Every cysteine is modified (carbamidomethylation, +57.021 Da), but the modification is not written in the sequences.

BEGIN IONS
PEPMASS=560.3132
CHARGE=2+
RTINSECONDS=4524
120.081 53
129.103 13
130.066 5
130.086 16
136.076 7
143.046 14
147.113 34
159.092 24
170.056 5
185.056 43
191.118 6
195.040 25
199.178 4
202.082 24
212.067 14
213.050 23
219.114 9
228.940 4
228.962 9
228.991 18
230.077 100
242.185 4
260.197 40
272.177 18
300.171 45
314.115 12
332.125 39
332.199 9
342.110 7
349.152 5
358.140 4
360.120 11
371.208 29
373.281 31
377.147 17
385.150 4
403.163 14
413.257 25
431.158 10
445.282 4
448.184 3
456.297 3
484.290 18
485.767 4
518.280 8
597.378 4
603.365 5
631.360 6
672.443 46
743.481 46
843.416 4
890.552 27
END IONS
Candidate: DNFALWLLK
ID confidence: secure, 99%
Modified residues: none
Precursor error: -0.5 ppm
Bonds covered: 6 of 8
Matched peaks:
y1 147.11
y2 260.20
y3 373.28
y5 672.44
y6 743.48
y7 890.55
b2 230.08
b3 377.15
b4 448.18
y1-H2O 129.10
y1-NH3 130.09
y2-H2O 242.19
b2-H2O 212.07
b2-NH3 213.05
b3-NH3 360.12
b4-NH3 431.16
a2 202.08
a3 349.15
int FA-CO 191.12
int FA 219.11
int LW-CO 272.18
int LW 300.17
int FAL 332.20
int ALW 371.21
int LWL 413.26
int ALWL 484.29
int FALW 518.28
immonium F 120.08
immonium W 159.09

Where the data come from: The sample: organism: Metallosphaera javensis; material: whole cells; treatment: none (host monoculture). Proteins were proteolysed with trypsin. These are HCD spectra acquired on Orbitrap Exploris 480.